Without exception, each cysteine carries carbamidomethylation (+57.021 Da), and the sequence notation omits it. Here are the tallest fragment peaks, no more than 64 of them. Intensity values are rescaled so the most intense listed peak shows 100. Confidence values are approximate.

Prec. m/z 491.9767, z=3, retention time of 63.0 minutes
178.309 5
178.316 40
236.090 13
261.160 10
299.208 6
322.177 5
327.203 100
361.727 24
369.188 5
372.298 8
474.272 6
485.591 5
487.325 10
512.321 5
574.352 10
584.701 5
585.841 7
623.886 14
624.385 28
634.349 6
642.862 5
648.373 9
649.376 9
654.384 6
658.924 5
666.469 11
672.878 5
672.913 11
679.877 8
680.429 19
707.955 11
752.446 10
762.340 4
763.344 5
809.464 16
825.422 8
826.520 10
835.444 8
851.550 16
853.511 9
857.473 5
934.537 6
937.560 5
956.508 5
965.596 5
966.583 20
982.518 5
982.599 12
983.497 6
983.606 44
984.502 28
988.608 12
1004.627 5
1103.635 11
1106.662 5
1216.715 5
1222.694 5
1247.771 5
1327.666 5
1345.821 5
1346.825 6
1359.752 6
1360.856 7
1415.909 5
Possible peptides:
1. IKIDHQGKLPVLL (very high)
Modified residues: none | Chemical formula: C69H120N18O17 | Theoretical neutral mass: 1472.9079 Da | Precursor mass error: +0.3 ppm | Share of listed intensity explained: 29% | Backbone bonds with an ion: 11 of 12 | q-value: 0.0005 | Protein match: Serine protease HTRA1 (HTRA1, Q92743) | Residues: 254-266 | Taxon: Homo sapiens | Order taken from the database: L9-P10
Peak labels: 299.208: internal GKL, 372.298: c3, 487.325: c4, 574.352: c10 2+, 623.886: c11 2+, 624.385: c5, 666.469: z6, 672.913: z12 2+, 680.429: c12 2+, 752.446: c6, 809.464: c7, 851.550: z8, 937.560: c8, 988.608: z9, 1004.627: y9, 1103.635: z10, 1216.715: z11, 1345.821: z12+H, 1346.825: z12+H isotope

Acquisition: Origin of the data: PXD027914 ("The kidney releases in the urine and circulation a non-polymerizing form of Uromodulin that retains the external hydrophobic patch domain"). Sample origin: Homo sapiens. Conditions of this sample: method: Orbitrap Fusion Lumos, chymotrypsin digest, EThcD. Digestion enzyme: chymotrypsin. Fragmentation by EThcD.